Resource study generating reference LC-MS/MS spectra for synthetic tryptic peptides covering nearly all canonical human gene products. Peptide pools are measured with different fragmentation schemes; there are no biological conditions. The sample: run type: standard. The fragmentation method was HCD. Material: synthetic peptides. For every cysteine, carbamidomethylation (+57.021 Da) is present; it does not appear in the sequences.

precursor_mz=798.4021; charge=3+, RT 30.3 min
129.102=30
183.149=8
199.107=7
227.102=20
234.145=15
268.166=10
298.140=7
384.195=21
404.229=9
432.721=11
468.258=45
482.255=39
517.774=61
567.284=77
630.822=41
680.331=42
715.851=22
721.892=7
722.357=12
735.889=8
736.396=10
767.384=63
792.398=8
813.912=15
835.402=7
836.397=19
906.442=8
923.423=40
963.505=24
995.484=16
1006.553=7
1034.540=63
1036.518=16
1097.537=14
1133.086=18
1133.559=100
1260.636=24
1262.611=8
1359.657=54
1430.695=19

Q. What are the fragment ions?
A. 234.145 = y2; 722.357 = y6; 836.397 = y7; 923.423 = y8; 1036.518 = y9; 1133.559 = y10; 567.284 = y10^2; 1262.611 = y11; 1359.657 = y12; 680.331 = y12^2; 1430.695 = y13; 715.851 = y13^2; 813.912 = y15^2; 995.484 = y18^2; 1097.537 = y20^2; 404.229 = b4; 767.384 = b7; 384.195 = b7^2; 432.721 = b8^2; 963.505 = b9; 482.255 = b9^2; 1034.540 = b10; 517.774 = b10^2; 1260.636 = b12; 630.822 = b12^2; 735.889 = b14^2; 129.102 = y1-H2O; 1006.553 = a10; 792.398 = p-H2O^3; 199.107 = internal PE-CO; 227.102 = internal PE; 268.166 = internal PVA; 298.140 = internal APE; 736.396 = b14^2 M+1

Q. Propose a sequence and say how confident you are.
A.
1) KAGFPEHPVAPEPLSNSCQISK - 99%

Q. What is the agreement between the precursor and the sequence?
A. m/z (calc) = 798.4021; error = 0.0 ppm.

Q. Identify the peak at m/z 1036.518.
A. The annotation at m/z 1036.518 is y9, which stands for the last 9 residues (LSNSCQISK), charge 1+.

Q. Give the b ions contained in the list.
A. b4, b7, b8, b9, b10, b12 and b14.